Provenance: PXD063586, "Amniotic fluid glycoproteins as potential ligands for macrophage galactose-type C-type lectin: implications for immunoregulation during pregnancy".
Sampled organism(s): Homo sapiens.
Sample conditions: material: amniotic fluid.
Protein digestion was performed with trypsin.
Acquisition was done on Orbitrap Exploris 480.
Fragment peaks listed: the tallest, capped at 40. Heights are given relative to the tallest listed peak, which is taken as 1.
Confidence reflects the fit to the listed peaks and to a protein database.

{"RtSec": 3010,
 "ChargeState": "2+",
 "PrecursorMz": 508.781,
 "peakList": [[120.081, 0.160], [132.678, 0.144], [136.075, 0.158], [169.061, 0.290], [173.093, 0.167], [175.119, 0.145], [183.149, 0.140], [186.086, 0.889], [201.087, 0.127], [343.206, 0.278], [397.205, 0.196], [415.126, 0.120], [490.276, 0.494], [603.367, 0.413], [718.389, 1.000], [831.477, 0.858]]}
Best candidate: GQLDIFPAR - confident, 99%
Elemental formula: C46H73N13O13
Monoisotopic mass: 1015.5451 Da
Share of listed intensity explained: 81%
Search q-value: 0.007
Protein match: Mucin-1 (MUC1, P15941)
Taxon: Homo sapiens
Measured neutral mass: 1015.547 Da
Residues whose order the peaks leave open: G1-Q2, P7-A8
Marked peaks: y1 at 175.119, y3 at 343.206, y4 at 490.276, y5 at 603.367, y6 at 718.389, y7 at 831.477, b2 at 186.086, b2-NH3 at 169.061, F immonium at 120.081